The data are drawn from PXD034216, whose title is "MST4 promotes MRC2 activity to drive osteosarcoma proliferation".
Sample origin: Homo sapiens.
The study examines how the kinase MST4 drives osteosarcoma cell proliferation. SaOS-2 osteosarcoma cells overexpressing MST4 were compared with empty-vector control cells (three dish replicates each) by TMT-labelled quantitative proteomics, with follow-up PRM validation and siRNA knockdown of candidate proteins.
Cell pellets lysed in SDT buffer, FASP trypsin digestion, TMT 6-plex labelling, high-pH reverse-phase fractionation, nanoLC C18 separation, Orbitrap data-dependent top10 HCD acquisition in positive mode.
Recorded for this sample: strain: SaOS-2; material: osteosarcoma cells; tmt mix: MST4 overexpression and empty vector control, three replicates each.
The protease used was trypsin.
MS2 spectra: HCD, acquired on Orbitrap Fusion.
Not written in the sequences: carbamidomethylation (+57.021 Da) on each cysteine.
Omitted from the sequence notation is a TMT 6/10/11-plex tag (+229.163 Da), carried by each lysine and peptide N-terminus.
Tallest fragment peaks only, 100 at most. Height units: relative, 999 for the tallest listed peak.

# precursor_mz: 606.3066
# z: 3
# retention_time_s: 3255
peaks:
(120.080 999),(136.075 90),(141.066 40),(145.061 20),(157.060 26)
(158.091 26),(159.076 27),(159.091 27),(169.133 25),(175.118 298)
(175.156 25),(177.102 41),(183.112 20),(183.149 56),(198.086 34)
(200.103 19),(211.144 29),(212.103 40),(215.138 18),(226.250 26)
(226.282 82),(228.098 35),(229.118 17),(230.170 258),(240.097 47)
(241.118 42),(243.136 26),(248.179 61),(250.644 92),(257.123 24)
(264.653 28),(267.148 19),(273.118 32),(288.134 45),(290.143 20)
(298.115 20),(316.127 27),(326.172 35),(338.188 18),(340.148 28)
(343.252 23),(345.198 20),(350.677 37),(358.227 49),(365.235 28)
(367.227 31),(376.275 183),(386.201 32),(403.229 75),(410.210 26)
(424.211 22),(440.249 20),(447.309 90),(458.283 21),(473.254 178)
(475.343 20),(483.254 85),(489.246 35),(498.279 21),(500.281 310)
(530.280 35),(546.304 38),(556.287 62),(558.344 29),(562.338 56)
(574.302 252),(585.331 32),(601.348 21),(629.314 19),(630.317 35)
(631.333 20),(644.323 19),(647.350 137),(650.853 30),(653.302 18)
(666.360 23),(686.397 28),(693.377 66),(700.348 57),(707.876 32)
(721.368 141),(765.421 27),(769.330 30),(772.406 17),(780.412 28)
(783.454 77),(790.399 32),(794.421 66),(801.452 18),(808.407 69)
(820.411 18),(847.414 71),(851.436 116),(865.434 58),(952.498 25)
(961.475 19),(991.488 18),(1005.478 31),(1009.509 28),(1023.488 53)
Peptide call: QDTFSGTGFFPLDR [99%]
Molecular formula: C80[13C]4H122N19[15N]O25
Calculated mass: 1815.8995 Da
Precursor mass error: -0.8 ppm
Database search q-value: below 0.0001
Protein match: Ubiquitin carboxyl-terminal hydrolase 15 (USP15, Q9Y4E8)
Position in protein: 933-946
Organism: Homo sapiens
Neutral mass: 1815.898 Da
Residues whose order the peaks leave open: none
Peak assignments: y1 = 175.12, y2 = 290.14, y3 = 403.23, y4 = 500.28, y4^2+ = 250.64, y5 = 647.35, y6 = 794.42, y7 = 851.44, y8 = 952.50, y9 = 1009.51, b1 = 358.23, b2 = 473.25, b3 = 574.30, b4 = 721.37, b5 = 808.41, b6 = 865.43, b8 = 1023.49, y1-17 = 158.09, y2-17 = 273.12, y3-17 = 386.20, y4-17 = 483.25, y5-17 = 630.32, y9-18 = 991.49, b3-18 = 556.29, b5-18 = 790.40, b6-18 = 847.41, b8-18 = 1005.48, a3 = 546.30, a4 = 693.38, a5 = 780.41, int. GT-18 = 141.07, int. SG = 145.06, int. GT = 159.08, int. PL-28 = 183.15, int. PL = 211.14, int. LD = 229.12, int. PLD = 326.17, F immonium = 120.08, cleaved tag = 230.17